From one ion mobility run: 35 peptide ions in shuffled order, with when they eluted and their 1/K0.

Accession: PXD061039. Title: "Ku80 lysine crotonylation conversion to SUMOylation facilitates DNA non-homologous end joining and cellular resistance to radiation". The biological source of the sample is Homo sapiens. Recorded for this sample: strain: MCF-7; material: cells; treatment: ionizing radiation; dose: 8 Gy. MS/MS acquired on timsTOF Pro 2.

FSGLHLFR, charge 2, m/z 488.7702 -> 1/K0 0.855, RT 33.0 min
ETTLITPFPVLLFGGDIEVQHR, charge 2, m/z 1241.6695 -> 1/K0 1.314, RT 85.0 min
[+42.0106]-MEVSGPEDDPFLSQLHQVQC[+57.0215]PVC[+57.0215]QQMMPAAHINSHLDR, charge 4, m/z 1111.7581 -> 1/K0 1.043, RT 70.6 min
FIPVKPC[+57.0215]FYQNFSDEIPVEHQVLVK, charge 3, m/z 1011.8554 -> 1/K0 1.067, RT 64.5 min
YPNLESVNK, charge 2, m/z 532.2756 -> 1/K0 0.857, RT 16.9 min
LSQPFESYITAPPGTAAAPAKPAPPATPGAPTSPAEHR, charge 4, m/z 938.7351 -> 1/K0 1.106, RT 46.2 min
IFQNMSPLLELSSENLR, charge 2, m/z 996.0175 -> 1/K0 1.186, RT 74.5 min
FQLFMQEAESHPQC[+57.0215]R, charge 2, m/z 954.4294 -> 1/K0 1.188, RT 34.2 min
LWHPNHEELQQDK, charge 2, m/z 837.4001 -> 1/K0 1.069, RT 9.4 min
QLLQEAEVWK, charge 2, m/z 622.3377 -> 1/K0 0.959, RT 41.1 min
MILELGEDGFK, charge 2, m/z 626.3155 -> 1/K0 0.939, RT 53.5 min
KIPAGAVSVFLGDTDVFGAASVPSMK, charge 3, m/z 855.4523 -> 1/K0 0.995, RT 76.6 min
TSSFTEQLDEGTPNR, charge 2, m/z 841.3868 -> 1/K0 1.059, RT 23.6 min
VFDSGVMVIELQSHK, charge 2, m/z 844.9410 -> 1/K0 1.182, RT 47.8 min
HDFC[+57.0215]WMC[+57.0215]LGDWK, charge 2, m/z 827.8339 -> 1/K0 1.069, RT 62.1 min
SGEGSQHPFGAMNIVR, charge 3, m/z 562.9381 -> 1/K0 0.795, RT 26.4 min
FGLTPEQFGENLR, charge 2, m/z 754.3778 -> 1/K0 1.036, RT 52.8 min
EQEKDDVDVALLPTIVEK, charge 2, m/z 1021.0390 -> 1/K0 1.216, RT 55.0 min
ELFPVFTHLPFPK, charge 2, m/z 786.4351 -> 1/K0 1.072, RT 76.0 min
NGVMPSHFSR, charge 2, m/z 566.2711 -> 1/K0 0.903, RT 8.7 min
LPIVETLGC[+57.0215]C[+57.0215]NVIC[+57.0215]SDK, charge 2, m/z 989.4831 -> 1/K0 1.170, RT 54.8 min
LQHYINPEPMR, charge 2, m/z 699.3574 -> 1/K0 1.010, RT 15.3 min
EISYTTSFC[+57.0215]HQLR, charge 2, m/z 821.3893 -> 1/K0 1.074, RT 27.0 min
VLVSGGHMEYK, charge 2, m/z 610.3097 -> 1/K0 0.946, RT 10.4 min
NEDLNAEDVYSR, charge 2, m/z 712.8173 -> 1/K0 0.987, RT 20.3 min
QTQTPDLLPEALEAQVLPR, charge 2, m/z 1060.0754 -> 1/K0 1.234, RT 75.6 min
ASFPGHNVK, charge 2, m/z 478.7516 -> 1/K0 0.854, RT 3.6 min
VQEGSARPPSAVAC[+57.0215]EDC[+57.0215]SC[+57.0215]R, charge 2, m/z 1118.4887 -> 1/K0 1.198, RT 8.7 min
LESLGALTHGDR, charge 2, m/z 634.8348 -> 1/K0 1.001, RT 20.3 min
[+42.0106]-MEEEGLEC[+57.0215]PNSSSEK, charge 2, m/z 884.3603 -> 1/K0 1.096, RT 28.9 min
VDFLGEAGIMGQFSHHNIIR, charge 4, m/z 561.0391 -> 1/K0 0.862, RT 61.2 min
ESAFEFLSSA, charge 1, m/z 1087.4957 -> 1/K0 1.283, RT 67.9 min
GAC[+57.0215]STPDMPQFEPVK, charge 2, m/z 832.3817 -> 1/K0 1.063, RT 36.9 min
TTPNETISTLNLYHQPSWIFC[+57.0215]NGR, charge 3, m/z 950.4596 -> 1/K0 1.009, RT 65.8 min
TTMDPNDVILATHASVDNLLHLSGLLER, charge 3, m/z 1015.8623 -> 1/K0 1.079, RT 85.4 min